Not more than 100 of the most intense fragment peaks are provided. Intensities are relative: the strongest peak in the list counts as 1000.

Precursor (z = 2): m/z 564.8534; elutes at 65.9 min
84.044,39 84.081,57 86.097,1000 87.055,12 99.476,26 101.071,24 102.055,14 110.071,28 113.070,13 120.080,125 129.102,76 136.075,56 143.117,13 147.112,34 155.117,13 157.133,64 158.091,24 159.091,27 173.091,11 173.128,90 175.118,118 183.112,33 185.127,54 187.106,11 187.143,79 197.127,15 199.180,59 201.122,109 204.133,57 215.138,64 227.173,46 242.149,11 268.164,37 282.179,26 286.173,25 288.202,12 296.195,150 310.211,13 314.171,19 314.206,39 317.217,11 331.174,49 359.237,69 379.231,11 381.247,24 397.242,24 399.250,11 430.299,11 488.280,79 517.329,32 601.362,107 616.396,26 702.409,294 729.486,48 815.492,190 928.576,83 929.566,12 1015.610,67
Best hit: LLSGSLQIVAK (near certain, 99%)
Precursor error: +0.7 ppm | Matched intensity: 50% | Backbone bonds with an ion: 6 of 10 | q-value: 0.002
Peaks accounted for: Q-NH3 immonium 84.044, K-NH3 immonium 84.081, L/I immonium 86.097, Q immonium 101.071, y1-H2O 129.102, y1 147.112, a2 199.180, y2-NH3 201.122, b2 227.173, internal LQ 242.149, b3-H2O 296.195, b3 314.206, y3 317.217, y8-H2O 2+ 399.250, y4 430.299, y8 815.492, y10 1015.610

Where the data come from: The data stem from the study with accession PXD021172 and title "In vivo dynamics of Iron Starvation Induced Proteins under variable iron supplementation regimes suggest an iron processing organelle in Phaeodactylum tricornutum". The biological source of the sample is Phaeodactylum tricornutum. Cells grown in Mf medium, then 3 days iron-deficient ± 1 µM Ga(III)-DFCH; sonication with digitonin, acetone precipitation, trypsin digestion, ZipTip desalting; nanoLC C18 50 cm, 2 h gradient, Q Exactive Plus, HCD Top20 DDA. Sample details: material: cells. Cleaved with trypsin. The instrument was Q Exactive Plus.